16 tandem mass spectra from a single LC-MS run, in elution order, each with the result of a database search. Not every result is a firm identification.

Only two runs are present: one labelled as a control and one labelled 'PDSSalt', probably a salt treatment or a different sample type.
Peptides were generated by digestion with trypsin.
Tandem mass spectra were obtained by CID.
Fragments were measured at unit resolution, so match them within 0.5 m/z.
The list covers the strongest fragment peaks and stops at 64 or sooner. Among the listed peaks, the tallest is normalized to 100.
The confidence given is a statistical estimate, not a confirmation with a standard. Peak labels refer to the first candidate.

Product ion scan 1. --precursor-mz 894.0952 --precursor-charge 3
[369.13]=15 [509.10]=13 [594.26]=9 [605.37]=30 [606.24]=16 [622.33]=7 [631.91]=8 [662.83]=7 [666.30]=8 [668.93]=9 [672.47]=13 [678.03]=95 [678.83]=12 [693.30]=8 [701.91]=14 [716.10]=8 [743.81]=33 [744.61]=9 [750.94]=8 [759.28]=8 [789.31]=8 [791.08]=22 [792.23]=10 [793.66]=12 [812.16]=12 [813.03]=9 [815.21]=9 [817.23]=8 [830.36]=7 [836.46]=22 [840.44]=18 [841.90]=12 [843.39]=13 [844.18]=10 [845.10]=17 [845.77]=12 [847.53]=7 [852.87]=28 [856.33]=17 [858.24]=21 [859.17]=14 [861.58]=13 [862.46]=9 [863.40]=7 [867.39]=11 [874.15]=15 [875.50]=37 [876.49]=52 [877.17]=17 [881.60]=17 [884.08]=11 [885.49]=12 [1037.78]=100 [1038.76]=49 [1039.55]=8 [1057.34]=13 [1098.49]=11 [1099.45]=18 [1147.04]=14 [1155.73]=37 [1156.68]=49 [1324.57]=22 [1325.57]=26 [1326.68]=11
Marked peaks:
ion	m/z
y3	369.13
b5	605.37
b12^2	662.83
y6	672.47
y14^2	678.03
b14-H2O^2	750.94
y7	759.28
y16^2	791.08
b16^2	845.77
b17^2	881.60
y21^2	1037.78
b10	1098.49
b23^2	1155.73
b12	1324.57
Peptide: RFDSVPPPSDPEPPATAASSSSEPPR with an M+2 precursor (probable, 85%)

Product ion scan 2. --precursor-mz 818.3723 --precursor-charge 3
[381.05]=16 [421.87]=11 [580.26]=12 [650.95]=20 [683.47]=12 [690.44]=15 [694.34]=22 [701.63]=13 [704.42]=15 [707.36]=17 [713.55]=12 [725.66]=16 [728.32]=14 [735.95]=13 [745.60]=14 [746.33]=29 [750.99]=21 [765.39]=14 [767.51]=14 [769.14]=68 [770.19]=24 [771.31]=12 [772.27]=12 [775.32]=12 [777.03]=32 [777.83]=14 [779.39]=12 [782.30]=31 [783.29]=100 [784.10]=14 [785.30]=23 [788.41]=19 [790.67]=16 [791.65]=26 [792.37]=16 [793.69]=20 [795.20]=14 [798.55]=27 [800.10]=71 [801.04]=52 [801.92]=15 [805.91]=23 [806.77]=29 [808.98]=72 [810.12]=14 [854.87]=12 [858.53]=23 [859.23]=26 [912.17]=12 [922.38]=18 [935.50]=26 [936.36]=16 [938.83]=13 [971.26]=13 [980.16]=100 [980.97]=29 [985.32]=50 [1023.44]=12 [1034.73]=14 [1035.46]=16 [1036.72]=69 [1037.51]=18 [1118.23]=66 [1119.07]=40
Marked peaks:
ion	m/z
b3	381.05
y11^2	650.95
b12^2	683.47
y6	704.42
y12^2	707.36
y13^2	750.99
y15^2	858.53
y16^2	922.38
b16^2	938.83
y17^2	980.16
y18^2	1036.72
y19^2 or b19^2	1118.23
Peptide: GC[Carbamidomethyl]YIDQSQSLNVHMDQPNFAK with an M+1 precursor (secure, 99%)

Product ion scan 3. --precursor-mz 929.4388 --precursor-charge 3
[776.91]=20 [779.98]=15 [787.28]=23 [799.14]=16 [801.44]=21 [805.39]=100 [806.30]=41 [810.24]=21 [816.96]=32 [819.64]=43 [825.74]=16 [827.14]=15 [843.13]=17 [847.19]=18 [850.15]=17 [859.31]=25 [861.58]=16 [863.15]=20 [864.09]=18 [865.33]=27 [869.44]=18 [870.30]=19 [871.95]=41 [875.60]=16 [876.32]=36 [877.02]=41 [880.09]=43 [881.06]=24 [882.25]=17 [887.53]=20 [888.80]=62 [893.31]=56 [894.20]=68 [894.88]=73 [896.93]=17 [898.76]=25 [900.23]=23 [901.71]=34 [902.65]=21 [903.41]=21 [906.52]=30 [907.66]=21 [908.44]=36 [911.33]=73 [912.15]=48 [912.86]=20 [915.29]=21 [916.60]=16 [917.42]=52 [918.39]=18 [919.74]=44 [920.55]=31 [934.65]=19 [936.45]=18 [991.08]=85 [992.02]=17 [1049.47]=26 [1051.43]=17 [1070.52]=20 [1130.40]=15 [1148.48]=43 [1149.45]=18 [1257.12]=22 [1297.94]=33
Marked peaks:
ion	m/z
y9	805.39
y9 iso1	806.30
y18^2	819.64
b18^2	827.14
b10	865.33
b19^2	870.30
b21^2	934.65
b11	936.45
b22^2	991.08
b12	1049.47
b13	1148.48
b13 iso1	1149.45
Peptide: YTGGSSSGPAALVSSGLC[Carbamidomethyl]SGAIGTDGGGSVR with an M+1 precursor (uncertain, 60%)

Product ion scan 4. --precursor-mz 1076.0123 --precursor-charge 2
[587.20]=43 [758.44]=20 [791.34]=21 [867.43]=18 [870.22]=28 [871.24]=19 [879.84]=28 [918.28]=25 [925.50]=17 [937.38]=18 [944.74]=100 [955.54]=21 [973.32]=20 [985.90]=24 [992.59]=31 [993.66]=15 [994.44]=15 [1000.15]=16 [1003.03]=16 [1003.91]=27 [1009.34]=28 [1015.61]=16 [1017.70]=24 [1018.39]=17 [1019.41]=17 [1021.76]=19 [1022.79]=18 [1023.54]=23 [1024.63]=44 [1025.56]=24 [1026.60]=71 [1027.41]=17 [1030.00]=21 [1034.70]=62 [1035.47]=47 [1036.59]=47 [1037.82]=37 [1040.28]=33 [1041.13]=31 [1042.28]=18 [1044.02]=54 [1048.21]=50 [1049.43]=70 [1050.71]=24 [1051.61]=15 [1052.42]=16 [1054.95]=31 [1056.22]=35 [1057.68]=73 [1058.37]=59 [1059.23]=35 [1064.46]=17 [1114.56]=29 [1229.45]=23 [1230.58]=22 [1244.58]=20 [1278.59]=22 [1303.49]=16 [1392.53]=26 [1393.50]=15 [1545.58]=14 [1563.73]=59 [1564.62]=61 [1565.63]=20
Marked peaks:
ion	m/z
y5	587.20
b7	758.44
y17^2	944.74
b9-H2O	1018.39
y10	1114.56
y11	1229.45
y11 iso1	1230.58
y12	1392.53
y12 iso1	1393.50
b14-H2O or y14-NH3	1545.58
b14	1563.73
b14 iso1	1564.62
Peptide: VYPLDAVYDSPEDVPEDVK with an M+1 precursor (probable, 90%)

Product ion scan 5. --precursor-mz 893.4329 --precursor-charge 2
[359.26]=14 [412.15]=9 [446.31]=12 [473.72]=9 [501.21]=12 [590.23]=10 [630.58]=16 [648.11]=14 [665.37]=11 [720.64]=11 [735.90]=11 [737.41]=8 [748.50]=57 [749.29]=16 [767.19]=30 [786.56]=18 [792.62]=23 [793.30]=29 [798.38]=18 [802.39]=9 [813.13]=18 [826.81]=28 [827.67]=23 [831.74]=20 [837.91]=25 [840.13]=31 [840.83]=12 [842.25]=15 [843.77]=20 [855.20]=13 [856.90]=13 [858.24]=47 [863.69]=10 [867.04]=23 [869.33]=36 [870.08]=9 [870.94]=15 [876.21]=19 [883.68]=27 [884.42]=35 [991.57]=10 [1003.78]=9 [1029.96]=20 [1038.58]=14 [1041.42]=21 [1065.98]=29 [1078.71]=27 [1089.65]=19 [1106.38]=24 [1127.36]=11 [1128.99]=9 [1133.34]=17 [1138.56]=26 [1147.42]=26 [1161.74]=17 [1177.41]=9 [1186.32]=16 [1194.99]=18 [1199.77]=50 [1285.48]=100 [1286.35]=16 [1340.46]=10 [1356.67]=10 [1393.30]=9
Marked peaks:
ion	m/z
y3	359.26
b5-H2O	412.15
y4	446.31
b6	501.21
y7	748.50
prec-H2O^2	884.42
y9	991.57
b10	1038.58
y10	1138.56
y11	1285.48
y11 iso1	1286.35
b13	1340.46
y12	1356.67
Peptide: SGLATAFFNEGNMSLAR (probable, 90%)

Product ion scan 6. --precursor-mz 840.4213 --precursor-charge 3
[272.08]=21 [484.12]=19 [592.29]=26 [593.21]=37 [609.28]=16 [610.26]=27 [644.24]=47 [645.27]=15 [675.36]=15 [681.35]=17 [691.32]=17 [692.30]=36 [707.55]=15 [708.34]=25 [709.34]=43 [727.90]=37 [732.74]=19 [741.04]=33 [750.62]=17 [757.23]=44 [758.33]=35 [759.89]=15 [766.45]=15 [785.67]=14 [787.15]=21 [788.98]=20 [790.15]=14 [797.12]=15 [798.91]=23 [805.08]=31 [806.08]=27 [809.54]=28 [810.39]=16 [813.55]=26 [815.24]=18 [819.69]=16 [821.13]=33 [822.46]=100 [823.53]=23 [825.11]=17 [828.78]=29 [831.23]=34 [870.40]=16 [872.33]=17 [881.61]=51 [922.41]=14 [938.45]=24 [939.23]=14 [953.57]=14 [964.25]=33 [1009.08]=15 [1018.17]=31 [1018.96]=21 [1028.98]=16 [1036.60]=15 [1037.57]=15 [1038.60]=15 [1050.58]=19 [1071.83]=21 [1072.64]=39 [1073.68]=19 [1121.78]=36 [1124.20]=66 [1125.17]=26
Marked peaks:
ion	m/z
y2	272.08
y4	484.12
b5	592.29
y5	644.24
y5 iso1	645.27
y6	757.23
y13^2	798.91
b14^2	825.11
y7	870.40
b15^2	881.61
b8	922.41
b16^2	938.45
y16^2	964.25
b17-H2O^2	1009.08
b17^2	1018.17
y17^2	1028.98
b9	1050.58
y19^2	1121.78
b19^2	1124.20
Peptide: YLVSEGC[Carbamidomethyl]IKPLC[Carbamidomethyl]DLLLC[Carbamidomethyl]PDPR with an M+1 precursor (secure, 99%)

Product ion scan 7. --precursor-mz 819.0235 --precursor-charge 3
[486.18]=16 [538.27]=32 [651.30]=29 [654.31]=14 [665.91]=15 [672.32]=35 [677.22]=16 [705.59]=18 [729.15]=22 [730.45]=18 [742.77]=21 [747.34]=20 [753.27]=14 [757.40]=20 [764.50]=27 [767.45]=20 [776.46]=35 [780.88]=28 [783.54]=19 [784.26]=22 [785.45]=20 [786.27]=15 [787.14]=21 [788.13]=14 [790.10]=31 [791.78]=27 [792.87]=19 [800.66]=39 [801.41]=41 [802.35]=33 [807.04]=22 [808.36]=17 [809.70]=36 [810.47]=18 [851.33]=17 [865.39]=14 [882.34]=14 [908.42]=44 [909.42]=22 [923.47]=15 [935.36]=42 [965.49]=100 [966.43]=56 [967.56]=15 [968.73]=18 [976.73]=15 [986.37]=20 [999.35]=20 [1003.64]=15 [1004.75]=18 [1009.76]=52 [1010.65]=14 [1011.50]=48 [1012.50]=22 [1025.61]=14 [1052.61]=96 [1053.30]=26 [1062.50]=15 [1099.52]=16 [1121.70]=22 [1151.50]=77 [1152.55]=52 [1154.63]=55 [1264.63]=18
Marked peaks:
ion	m/z
b12^2	665.91
y12^2	764.50
y6	767.45
b14^2	787.14
y7-NH3	865.39
y7	882.34
y8	1011.50
y8 iso1	1012.50
b19-H2O^2	1052.61
y19^2	1121.70
b20^2	1154.63
Peptide: LVPC[Carbamidomethyl]GLGDDDQC[Carbamidomethyl]IEDDFTAWK with an M+1 precursor (probable, 90%)

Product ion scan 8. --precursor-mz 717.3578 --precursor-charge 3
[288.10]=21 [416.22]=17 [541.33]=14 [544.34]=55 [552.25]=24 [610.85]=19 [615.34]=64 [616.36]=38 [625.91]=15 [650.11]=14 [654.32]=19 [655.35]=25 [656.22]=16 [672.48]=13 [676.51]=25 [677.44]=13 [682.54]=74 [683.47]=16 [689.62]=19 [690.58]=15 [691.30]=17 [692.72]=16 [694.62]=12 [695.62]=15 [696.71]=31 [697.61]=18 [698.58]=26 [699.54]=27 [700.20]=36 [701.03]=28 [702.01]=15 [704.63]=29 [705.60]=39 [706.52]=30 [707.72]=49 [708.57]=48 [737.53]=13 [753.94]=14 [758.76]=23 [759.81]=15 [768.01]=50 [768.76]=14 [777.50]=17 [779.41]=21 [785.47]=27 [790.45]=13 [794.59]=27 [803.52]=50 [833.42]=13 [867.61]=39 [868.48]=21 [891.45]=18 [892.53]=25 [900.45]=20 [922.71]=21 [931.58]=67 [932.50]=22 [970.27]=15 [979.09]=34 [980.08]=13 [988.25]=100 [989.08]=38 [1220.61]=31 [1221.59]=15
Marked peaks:
ion	m/z
y2	288.10
y3	416.22
y4	544.34
y5	615.34
b13^2	768.01
y7	785.47
b14-H2O^2	794.59
b14^2	803.52
b15^2	867.61
y8	900.45
b16^2	931.58
b17-H2O^2	979.09
b17^2	988.25
Peptide: EHYLSTEEFIDAVAQQLR with an M+1 precursor (probable, 90%)

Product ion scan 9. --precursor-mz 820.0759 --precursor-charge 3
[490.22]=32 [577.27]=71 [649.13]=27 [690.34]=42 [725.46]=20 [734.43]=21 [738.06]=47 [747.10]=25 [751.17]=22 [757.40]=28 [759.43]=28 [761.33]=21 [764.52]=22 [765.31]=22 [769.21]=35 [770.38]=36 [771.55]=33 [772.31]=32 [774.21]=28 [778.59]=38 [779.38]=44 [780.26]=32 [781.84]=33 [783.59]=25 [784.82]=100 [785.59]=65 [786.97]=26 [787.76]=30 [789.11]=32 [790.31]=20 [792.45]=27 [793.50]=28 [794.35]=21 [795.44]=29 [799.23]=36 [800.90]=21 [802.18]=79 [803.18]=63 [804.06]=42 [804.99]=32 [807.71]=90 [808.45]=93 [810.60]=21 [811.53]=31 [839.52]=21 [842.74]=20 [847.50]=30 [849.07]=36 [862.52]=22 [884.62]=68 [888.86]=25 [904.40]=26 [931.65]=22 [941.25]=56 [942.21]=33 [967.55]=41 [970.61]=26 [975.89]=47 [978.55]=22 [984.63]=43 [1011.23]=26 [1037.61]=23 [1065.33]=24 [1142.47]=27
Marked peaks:
ion	m/z
y4	490.22
y5	577.27
y6	690.34
y7	761.33
y16^2	779.38
b17^2	849.07
b18^2	884.62
b19^2	941.25
b20^2	984.63
b21-H2O^2	1011.23
y12 or b23^2	1142.47
Peptide: ENLDLSDLNTSLPAAAAALSAEDR with an M+1 precursor (probable, 90%)

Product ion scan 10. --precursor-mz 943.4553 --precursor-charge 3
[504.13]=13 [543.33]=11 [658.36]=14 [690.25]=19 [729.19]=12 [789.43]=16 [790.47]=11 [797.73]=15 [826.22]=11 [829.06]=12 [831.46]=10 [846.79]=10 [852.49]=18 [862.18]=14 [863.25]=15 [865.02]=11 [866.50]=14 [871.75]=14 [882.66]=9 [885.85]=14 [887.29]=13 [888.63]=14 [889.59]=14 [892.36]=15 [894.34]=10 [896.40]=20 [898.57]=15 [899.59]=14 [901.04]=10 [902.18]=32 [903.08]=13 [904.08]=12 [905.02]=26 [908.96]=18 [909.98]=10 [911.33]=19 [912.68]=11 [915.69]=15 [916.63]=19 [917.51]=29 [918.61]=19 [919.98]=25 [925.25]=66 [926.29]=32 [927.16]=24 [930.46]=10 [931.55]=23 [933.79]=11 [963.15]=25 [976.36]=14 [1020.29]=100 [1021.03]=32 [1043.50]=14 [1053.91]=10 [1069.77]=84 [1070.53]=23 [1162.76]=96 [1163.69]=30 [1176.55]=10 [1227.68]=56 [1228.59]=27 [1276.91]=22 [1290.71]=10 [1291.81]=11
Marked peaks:
ion	m/z
b4	504.13
b5	690.25
b15^2	902.18
y19^2	1020.29
y20^2	1069.77
y21^2	1162.76
y23^2	1276.91
Peptide: C[Carbamidomethyl]DVEWVDAEDPLFLLYTSGSTGKPK with an M+1 precursor (favoured, 65%)

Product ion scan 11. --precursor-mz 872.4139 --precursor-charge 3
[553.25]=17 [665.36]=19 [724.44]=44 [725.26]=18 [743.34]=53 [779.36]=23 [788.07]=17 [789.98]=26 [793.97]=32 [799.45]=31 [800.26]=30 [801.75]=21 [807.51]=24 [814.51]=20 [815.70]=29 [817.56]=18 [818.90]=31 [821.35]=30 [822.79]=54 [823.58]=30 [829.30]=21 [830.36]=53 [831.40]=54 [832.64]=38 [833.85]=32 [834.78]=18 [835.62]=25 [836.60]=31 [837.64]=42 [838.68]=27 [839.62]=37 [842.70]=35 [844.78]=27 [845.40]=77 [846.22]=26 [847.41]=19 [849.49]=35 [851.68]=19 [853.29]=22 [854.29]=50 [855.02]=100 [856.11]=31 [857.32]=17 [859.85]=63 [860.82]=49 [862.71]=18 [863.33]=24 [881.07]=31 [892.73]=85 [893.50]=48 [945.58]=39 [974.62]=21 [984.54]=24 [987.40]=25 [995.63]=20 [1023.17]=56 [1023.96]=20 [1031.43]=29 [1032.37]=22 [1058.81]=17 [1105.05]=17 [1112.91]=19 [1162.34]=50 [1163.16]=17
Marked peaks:
ion	m/z
b4	553.25
y6	724.44
y6 iso1	725.26
b7	830.36
y7	837.64
y7 iso1	838.68
y14^2	844.78
y16^2 or b17^2	974.62
y8	984.54
Peptide: LFEYGGYPPQSN[Deamidated]YLFLGDYVDR with an M+1 precursor (outside chance, 35%); else LFEYGGYPPQSNYLFLGDYVDR with an M+2 precursor (outside chance, 25%)

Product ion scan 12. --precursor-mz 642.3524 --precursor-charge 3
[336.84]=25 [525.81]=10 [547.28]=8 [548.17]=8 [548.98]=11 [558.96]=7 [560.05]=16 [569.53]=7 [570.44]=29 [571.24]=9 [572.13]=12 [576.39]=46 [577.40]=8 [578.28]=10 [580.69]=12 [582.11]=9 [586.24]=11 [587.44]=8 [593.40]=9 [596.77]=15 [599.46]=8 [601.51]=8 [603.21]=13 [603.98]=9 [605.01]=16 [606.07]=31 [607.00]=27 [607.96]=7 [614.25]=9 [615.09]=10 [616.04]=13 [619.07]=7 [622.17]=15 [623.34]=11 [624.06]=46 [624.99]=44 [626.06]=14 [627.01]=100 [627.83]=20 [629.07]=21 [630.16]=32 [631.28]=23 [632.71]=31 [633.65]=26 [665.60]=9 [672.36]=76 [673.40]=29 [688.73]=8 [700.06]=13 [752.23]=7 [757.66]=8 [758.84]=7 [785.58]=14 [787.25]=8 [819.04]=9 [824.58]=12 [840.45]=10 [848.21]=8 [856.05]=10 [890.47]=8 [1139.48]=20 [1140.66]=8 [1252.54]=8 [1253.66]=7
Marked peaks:
ion	m/z
y6^2	336.84
b10^2	570.44
b11^2	627.01
y6	672.36
y6 iso1	673.40
y7	785.58
b15^2	819.04
y15^2	856.05
b10	1139.48
b10 iso1	1140.66
b11	1252.54
b11 iso1	1253.66
Peptide: NVLLQALEEELPADTIR with an M+1 precursor (uncertain, 60%)

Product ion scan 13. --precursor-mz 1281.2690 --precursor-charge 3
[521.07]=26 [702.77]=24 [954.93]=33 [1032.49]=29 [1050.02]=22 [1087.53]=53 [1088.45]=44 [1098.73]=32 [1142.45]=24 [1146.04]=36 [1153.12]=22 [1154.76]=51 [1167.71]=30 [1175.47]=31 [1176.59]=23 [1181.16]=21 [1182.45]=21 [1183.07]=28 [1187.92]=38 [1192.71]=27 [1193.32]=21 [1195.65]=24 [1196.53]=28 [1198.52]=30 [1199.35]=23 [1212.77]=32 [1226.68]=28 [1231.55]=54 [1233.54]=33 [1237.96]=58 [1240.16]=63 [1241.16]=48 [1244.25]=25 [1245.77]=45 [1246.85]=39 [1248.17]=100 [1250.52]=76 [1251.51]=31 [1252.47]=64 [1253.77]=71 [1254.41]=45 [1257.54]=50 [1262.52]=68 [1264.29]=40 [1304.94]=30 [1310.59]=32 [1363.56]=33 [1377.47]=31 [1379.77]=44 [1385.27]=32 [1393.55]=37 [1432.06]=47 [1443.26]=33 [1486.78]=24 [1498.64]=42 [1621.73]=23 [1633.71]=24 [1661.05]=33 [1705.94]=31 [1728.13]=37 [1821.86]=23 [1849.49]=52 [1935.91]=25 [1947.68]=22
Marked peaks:
ion	m/z
y10	1087.53
y10 iso1	1088.45
a12	1142.45
b24^2	1196.53
y11	1250.52
y11 iso1	1251.51
y24^2	1257.54
b14-H2O	1310.59
b28^2	1377.47
y27^2	1393.55
y16	1621.73
Peptide: AEATDVANAVLDGTDC[Carbamidomethyl]VMLSGETAAGAYPELAVQTMAK with an M+1 precursor (uncertain, 60%)

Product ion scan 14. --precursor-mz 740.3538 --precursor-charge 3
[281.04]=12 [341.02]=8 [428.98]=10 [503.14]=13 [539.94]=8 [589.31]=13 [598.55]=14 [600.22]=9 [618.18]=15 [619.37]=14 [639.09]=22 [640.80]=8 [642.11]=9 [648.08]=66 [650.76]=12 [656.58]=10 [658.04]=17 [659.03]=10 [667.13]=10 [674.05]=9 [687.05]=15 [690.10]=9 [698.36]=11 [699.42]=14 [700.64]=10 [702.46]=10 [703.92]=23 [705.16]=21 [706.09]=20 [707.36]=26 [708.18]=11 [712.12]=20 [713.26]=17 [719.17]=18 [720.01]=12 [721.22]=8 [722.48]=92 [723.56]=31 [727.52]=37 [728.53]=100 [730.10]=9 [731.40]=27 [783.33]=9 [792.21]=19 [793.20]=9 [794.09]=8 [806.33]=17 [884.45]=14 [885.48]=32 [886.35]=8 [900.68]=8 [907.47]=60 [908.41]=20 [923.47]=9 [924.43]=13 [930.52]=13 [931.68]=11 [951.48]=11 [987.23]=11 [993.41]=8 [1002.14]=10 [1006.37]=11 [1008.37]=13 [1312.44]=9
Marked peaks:
ion	m/z
y5-H2O	600.22
y5	618.18
b12-H2O^2	648.08
b12^2	656.58
b13-H2O^2	698.36
b13^2	707.36
y7	806.33
b16-H2O^2	885.48
y8	907.47
y8 iso1	908.41
y18^2	1002.14
y9	1006.37
b18^2	1008.37
b12	1312.44
Peptide: DTN[Deamidated]GSQFFITTVTTSWLDGK (favoured, 75%)

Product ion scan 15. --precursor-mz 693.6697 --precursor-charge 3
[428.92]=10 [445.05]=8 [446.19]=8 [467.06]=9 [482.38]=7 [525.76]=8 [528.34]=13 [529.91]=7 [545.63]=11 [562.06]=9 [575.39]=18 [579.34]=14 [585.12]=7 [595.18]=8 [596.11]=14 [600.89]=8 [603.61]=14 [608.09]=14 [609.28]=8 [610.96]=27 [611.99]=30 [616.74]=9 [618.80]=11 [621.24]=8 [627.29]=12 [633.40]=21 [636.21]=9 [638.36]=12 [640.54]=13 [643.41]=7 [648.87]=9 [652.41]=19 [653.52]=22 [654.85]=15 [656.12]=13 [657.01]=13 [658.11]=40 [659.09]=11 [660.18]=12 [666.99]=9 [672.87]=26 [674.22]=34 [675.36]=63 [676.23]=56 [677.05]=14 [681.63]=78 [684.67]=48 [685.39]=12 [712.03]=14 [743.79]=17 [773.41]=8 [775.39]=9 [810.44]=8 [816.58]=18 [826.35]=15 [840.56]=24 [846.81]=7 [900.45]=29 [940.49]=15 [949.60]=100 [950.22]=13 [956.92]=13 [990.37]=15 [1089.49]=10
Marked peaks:
ion	m/z
b12^2	545.63
y4	575.39
b6	675.36
y6	775.39
b18^2	826.35
b20^2	949.60
y9	990.37
b12	1089.49
Peptide: WFGGNLASGGAAGASSLFFVY (favoured, 65%)

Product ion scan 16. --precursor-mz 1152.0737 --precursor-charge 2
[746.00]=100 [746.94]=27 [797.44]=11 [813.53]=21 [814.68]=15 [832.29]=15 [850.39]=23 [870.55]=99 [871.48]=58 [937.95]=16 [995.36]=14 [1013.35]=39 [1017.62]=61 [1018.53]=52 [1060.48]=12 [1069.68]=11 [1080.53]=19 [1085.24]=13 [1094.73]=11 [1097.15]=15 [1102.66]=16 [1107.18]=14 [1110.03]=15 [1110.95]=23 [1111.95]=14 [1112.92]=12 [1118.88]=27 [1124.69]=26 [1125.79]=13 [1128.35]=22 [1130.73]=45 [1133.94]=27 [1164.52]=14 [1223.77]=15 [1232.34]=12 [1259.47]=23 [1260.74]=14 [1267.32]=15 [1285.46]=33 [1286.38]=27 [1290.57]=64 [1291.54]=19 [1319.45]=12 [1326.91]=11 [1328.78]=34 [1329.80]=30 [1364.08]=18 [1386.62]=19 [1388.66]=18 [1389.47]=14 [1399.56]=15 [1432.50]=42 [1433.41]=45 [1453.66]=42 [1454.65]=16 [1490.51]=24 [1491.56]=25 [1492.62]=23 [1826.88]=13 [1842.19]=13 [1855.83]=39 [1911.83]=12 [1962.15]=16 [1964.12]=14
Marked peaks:
ion	m/z
b8-H2O	832.29
b8	850.39
b9-H2O	995.36
b9	1013.35
y10	1080.53
y12	1290.57
y12 iso1	1291.54
b12	1386.62
y13	1453.66
y13 iso1	1454.65
y16	1826.88
b17	1855.83
Peptide: FQGGSPYIYPLYGLGELPQGF (probable, 90%)